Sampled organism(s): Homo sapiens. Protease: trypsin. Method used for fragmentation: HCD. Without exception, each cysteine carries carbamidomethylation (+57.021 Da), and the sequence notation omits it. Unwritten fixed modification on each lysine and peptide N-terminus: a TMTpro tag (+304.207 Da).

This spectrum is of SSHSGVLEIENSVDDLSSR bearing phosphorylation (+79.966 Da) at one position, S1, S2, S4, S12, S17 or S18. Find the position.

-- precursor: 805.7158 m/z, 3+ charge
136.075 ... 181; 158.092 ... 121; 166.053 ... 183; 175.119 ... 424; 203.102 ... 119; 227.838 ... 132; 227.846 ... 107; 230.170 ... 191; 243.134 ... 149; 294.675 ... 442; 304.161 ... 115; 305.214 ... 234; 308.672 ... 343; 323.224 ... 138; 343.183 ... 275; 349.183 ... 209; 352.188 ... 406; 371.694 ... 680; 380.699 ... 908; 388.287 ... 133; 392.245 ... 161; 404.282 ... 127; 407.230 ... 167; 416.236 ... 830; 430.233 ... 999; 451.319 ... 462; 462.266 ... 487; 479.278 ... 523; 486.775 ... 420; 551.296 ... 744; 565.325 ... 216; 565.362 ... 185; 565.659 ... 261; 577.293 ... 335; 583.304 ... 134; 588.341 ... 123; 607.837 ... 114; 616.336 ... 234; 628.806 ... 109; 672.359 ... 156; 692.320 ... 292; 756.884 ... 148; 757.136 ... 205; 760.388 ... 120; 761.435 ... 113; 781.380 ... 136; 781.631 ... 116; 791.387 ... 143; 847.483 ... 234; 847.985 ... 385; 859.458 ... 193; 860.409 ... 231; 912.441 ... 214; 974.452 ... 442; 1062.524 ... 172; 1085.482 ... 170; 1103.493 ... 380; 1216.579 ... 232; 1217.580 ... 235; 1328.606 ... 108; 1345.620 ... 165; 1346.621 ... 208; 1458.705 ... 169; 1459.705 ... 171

The position is S12, as in SSHSGVLEIENS[Phospho]VDDLSSR. y4 at 462.266, y5 at 577.293 and y6 at 692.320 will fit S12 but will not fit S17. Supporting ion data: y4 at 462.266, y5 at 577.293 and y6 at 692.320. Fit: S12, not S18. The ion evidence from b5 2+ at 380.699, b6 2+ at 430.233 and b8 2+ at 551.296 matches a modified S12 and not a modification on S4.

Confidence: 99%
Labelled peaks: {"y1-NH3": 158.092, "y1": 175.119, "LE internal": 243.134, "intact tag": 305.214, "b3 2+": 308.672, "b4-H2O 2+": 343.183, "y3": 349.183, "b4 2+": 352.188, "b5-H2O 2+": 371.694, "b5 2+": 380.699, "b1": 392.245, "b6 2+": 430.233, "y4": 462.266, "b2": 479.278, "b7 2+": 486.775, "b8 2+": 551.296, "y5": 577.293, "a3": 588.341, "b9 2+": 607.837, "b3": 616.336, "b10 2+": 672.359, "y6": 692.320, "b5": 760.388, "y7": 791.387, "b6": 859.458, "y8-H3PO4": 860.409, "y9-H3PO4": 974.452, "y10-H3PO4": 1103.493, "y11-H3PO4": 1216.579, "y11-H3PO4 isotope": 1217.580, "y12-H3PO4": 1345.620, "y12-H3PO4 isotope": 1346.621, "y13-H3PO4": 1458.705, "y13-H3PO4 isotope": 1459.705}